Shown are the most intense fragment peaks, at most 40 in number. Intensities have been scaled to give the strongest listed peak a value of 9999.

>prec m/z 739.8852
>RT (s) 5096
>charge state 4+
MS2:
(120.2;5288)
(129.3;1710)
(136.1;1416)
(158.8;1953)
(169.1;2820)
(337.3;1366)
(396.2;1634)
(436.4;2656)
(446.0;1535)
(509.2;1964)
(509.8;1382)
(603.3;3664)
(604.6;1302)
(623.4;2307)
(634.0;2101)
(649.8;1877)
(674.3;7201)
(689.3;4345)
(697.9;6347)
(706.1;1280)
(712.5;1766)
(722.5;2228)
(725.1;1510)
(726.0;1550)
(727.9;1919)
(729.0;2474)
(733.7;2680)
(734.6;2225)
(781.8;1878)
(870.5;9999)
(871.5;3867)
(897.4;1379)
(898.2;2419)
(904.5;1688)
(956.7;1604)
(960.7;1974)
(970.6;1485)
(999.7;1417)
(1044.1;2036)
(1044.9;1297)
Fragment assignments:
603.3	y_5
674.3	y_6
870.5	y_8
509.2	y_9 2+
781.8	y_14 2+
960.7	y_17 2+
623.4	b_6
722.5	b_7
697.9	b_13 2+
733.7	b_14 2+
897.4	b_17 2+
970.6	b_18 2+
1044.1	b_19 2+
729.0	b_20 3+
120.2	imm F
871.5	y_8 M+1
Leading candidate: HVGLSEVSVEDIEAAQKFFPVASVQNR (probable, 90%)
Precursor mass error: +0.9 ppm
Share of listed intensity explained: 56%
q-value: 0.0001
Measured neutral mass: 2955.512 Da
Order not fixed by the main ion series: H1-E6, S8-E10, D11-E13, A15-K17, S23-R27

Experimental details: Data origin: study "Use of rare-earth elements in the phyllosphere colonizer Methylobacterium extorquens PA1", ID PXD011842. The sample under study is from Methylorubrum extorquens PA1. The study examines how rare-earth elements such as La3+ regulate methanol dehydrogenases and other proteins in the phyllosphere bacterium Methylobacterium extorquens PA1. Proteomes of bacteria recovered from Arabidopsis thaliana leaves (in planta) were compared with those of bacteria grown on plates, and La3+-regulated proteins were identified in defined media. The sample: strain: PA1; material: bacterial cells; setting: in planta (Arabidopsis thaliana phyllosphere). Digestion protease: trypsin. Data were collected with HCD fragmentation on Orbitrap Fusion. Fragment masses are of low resolution, good to about 0.5 m/z.